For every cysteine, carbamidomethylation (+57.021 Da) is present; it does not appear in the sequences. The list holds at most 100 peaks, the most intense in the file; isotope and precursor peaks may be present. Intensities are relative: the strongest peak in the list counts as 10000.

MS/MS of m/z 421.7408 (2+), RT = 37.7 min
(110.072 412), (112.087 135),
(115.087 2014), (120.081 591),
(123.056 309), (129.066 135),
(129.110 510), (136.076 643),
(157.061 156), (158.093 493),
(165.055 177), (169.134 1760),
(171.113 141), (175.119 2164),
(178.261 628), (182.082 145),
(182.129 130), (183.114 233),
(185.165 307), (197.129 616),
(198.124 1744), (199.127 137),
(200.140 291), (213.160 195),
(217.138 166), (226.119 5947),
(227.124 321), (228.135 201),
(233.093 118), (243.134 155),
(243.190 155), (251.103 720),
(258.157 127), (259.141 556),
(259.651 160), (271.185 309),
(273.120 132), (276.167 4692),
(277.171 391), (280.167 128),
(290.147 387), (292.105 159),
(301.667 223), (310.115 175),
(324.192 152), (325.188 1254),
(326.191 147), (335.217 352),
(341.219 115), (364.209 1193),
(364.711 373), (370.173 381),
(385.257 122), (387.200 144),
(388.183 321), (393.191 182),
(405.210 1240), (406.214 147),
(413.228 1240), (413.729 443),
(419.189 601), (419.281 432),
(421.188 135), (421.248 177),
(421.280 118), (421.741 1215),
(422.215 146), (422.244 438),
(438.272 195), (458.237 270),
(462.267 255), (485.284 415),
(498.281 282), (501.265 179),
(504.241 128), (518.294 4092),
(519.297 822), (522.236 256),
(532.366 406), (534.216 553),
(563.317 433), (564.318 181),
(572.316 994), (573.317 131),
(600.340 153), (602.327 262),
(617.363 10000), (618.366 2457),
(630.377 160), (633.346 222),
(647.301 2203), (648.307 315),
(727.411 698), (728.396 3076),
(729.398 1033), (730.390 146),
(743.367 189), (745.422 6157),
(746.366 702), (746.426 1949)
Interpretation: PQVIETR (confidence 99%)
Formula: C36H63N11O12
Share of listed intensity explained: 72%
Bond coverage: 6 of 6
From protein: Malate dehydrogenase (Oxaloacetate decarboxylating) (NADP+) protein (dme, Q2K7Q1)
Species: Rhizobium etli
Order not shown by the fragments: none
Peaks accounted for:
175.119: y1
276.167: y2
405.210: y3
518.294: y4
259.651: y4++
617.363: y5
745.422: y6
226.119: b2
325.188: b3
438.272: b4
158.093: y1-NH3
258.157: y2-H2O
259.141: y2-NH3
387.200: y3-H2O
388.183: y3-NH3
501.265: y4-NH3
600.340: y5-NH3
727.411: y6-H2O
728.396: y6-NH3
364.209: y6-H2O++
198.124: a2
413.228: p-NH3++
421.741: p++
185.165: VI-CO internal
200.140: QV-CO internal
213.160: VI internal
228.135: QV internal
243.134: IE internal
341.219: QVI internal
112.087: immonium R-NH3
199.127: a2 13C
227.124: b2 13C
277.171: y2 13C
326.191: b3 13C
364.711: y6-H2O++ 13C
406.214: y3 13C
413.729: p-NH3++ 13C
422.244: p++ 13C
519.297: y4 13C
618.366: y5 13C
729.398: y6-NH3 13C
746.426: y6 13C

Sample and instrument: Taxonomy: Rhizobium etli CFN 42. Sample details: strain: CFN42; material: free-living cells; setting: free-living culture; time: 6 h growth; medium: minimal medium with ammonium chloride and succinate. Cleavage enzyme: trypsin. The peptide ions were fragmented by HCD; the mass spectrometer was LTQ.